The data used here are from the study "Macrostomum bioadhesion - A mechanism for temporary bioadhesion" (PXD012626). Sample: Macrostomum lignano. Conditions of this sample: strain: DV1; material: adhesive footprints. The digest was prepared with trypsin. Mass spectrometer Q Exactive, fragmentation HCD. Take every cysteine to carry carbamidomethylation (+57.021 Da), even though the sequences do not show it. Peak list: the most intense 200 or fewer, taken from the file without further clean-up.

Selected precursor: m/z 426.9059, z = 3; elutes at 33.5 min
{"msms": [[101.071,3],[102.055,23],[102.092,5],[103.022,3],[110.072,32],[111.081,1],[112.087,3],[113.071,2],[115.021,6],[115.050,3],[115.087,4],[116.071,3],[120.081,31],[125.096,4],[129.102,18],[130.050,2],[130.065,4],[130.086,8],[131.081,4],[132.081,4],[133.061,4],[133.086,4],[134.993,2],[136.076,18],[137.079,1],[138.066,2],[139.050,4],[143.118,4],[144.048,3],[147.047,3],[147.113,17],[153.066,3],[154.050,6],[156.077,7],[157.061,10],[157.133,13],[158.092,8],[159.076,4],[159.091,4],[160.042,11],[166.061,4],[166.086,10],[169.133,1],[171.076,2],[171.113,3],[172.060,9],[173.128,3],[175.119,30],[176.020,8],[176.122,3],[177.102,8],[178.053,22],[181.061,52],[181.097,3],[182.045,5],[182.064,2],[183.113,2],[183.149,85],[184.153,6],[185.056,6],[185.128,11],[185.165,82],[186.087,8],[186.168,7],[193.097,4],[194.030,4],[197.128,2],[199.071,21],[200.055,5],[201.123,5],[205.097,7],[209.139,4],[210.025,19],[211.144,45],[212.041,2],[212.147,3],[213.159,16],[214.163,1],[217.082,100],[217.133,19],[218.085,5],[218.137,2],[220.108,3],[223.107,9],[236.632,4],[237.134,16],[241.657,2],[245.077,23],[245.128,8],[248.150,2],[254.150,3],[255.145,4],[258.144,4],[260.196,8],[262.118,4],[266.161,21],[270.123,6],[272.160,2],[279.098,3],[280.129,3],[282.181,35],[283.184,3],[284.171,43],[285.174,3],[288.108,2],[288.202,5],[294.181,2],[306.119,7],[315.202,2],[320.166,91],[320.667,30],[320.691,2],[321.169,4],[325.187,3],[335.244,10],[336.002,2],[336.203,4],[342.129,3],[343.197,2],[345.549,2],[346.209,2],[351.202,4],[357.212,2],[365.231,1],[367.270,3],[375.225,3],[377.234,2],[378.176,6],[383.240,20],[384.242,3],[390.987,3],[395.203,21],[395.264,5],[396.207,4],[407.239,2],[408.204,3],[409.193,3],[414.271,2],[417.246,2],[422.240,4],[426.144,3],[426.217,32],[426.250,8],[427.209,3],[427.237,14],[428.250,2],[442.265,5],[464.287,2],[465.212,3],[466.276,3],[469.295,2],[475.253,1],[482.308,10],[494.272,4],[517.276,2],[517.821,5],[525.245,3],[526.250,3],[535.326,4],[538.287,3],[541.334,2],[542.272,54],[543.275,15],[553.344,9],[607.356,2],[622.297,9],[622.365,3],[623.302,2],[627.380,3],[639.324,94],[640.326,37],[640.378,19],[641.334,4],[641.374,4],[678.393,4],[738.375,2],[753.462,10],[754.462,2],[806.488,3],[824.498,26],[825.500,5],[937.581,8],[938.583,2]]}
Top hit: DEPLALSAVVHK
Est. probability: 0.99
Molecular formula: C57H95N15O18 | Calculated mass: 1277.6980 Da | Share of listed intensity explained: 27% | Bonds covered: 10 of 11 | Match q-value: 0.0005
Marked peaks: 147.113 is y1+ +K, 284.171 is y2+ +H, 383.240 is y3+ +V, 482.308 is y4+ +V, 241.657 is y4++, 553.344 is y5+ +A, 640.378 is y6+ +S, 320.691 is y6++, 753.462 is y7+ +L, 377.234 is y7++, 824.498 is y8+ +A, 937.581 is y9+ +L, 469.295 is y9++, 517.821 is y10++ +P, 345.549 is y10+++, 245.077 is b2+ +DE, 342.129 is b3+ +P, 526.250 is b5+ +LA, 129.102 is y1-H2O+, 130.086 is y1-NH3+, 266.161 is y2-H2O+, 365.231 is y3-H2O+, 622.365 is y6-H2O+, 806.488 is y8-H2O+, 217.082 is a2+, 254.150 is ALS-H2O internal, 258.144 is SAV internal, 272.160 is ALS internal, 282.181 is PLA internal, 336.203 is VVH internal, 343.197 is ALSA internal, 357.212 is SAVV internal, 395.264 is PLAL internal, 407.239 is AVVH internal, 102.055 is immonium E, 110.072 is immonium H, 218.085 is a2+ M+1, 283.184 is PLA internal M+1, 285.174 is y2+ M+1, 384.242 is y3+ M+1, 754.462 is y7+ M+1, 825.500 is y8+ M+1, 938.583 is y9+ M+1